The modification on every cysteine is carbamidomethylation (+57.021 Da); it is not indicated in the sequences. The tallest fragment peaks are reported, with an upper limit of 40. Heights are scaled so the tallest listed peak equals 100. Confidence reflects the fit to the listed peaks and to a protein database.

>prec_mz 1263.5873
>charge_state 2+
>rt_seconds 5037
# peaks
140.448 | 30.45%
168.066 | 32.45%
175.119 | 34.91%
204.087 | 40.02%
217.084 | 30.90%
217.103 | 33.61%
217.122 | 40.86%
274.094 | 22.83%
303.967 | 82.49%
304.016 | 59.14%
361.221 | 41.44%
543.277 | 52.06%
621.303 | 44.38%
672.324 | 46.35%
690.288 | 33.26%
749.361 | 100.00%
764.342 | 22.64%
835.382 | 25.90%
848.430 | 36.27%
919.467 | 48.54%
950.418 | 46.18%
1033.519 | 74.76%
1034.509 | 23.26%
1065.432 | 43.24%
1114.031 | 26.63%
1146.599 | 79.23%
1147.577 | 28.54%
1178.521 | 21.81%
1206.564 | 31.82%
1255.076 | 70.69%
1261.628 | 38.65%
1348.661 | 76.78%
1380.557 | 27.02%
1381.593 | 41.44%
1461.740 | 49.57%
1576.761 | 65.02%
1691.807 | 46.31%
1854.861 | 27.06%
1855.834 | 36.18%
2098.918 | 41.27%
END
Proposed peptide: DALKDEYDDLSDLNAVQMESVR - 99%
Modified residues: none
Calculated monoisotopic mass: 2525.1592 Da
Share of listed intensity explained: 68%
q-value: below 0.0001
Source protein: Membrane-associated progesterone receptor component 1 (PGRMC2, F6QJJ8)
Residues: 187-208
Taxon: Bos taurus
Neutral mass: 2525.160 Da
Annotation:
  175.119 y1
  361.221 y3
  621.303 y5
  749.361 y6
  848.430 y7
  919.467 y8
  1033.519 y9
  1146.599 y10
  1261.628 y11
  1348.661 y12
  1461.740 y13
  1576.761 y14
  1691.807 y15
  1854.861 y16
  2098.918 y18
  1114.031 y19++
  543.277 b5
  672.324 b6
  835.382 b7
  950.418 b8
  1065.432 b9
  1178.521 b10
  1380.557 b12
  1255.076 precursor-NH3++
  217.084 int(ES)

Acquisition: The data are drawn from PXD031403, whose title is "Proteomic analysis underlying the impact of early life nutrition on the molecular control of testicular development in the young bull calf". The sample analysed here came from Bos taurus. Recorded for this sample: material: testes parenchyma. Digestion enzyme: trypsin. The peptide ions were fragmented by HCD; the mass spectrometer was Q Exactive.